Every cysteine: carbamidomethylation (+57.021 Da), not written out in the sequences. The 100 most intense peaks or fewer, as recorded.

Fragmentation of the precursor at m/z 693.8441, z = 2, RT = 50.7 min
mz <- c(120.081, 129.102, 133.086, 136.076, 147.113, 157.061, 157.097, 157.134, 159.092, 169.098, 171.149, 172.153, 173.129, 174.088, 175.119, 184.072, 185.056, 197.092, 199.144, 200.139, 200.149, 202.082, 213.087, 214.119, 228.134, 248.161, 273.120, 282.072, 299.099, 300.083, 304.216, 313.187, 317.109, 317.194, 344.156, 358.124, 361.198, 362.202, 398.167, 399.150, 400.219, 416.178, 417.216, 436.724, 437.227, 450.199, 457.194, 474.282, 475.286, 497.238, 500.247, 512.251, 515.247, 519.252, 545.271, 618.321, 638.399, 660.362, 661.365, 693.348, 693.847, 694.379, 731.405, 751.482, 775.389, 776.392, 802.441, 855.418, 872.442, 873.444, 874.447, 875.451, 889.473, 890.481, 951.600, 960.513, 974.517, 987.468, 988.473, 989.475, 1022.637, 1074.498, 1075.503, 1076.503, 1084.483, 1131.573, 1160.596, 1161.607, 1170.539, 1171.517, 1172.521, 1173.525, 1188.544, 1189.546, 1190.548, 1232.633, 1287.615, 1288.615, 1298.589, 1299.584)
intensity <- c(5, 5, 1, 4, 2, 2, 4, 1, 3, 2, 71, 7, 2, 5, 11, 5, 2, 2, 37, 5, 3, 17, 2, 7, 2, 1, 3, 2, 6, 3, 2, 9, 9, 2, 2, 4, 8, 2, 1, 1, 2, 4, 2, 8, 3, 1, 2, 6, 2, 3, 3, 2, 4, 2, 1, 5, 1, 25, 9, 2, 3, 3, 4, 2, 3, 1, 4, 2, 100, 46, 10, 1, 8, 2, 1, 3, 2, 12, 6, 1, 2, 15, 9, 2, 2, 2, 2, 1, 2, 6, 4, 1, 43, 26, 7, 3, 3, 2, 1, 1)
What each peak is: 159.092: immonium W, 171.149: a2, 172.153: a2 isotope, 174.088: NS-CO internal, 175.119: y1, 184.072: NS-H2O internal, 199.144: b2, 200.149: b2 isotope, 202.082: NS internal, 213.087: DP internal, 214.119: VN internal, 299.099: NSD-H2O internal, 313.187: b3, 317.109: NSD internal, 361.198: y2, 362.202: y2 isotope, 400.219: b4, 416.178: VNSD internal, 436.724: y6++, 437.227: y6++ isotope, 474.282: y3, 475.286: y3 isotope, 497.238: b5-H2O, 512.251: PDWL internal, 515.247: b5, 660.362: y4, 661.365: y4 isotope, 693.847: prec++, 775.389: y5, 776.392: y5 isotope, 855.418: y6-NH3, 872.442: y6, 873.444: y6 isotope, 874.447: y6 2nd isotope, 875.451: y6 3rd isotope, 987.468: y7, 988.473: y7 isotope, 989.475: y7 2nd isotope, 1074.498: y8, 1075.503: y8 isotope, 1076.503: y8 2nd isotope, 1170.539: y9-H2O, 1171.517: y9-NH3, 1172.521: y9-NH3 isotope, 1173.525: y9-NH3 2nd isotope, 1188.544: y9, 1189.546: y9 isotope, 1190.548: y9 2nd isotope, 1287.615: y10, 1288.615: y10 isotope
Top hit: VVNSDPDWLWR
Probability correct: 0.99
Also possible: nothing close
Modifications: none
Elemental formula: C64H91N17O18
Error: +0.6 ppm
Intensity explained: 82%
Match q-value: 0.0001
Protein: Tyrosine--tRNA ligase (tyrS, P73141)
Location: 2-12
Observed mass: 1385.674 Da
Stretches of unproven order: none

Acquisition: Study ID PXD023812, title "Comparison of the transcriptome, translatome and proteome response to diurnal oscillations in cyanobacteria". Organism of origin: Synechocystis sp. PCC 6803 substr. GT-I. The sample: strain: PCC 6803 substrain GT-I; material: cells; medium: BG-11; setting: turbidostat photobioreactor, artificial day-night light regime, 7% CO2. Protease: trypsin. Instrument = Q Exactive HF; fragmentation = HCD.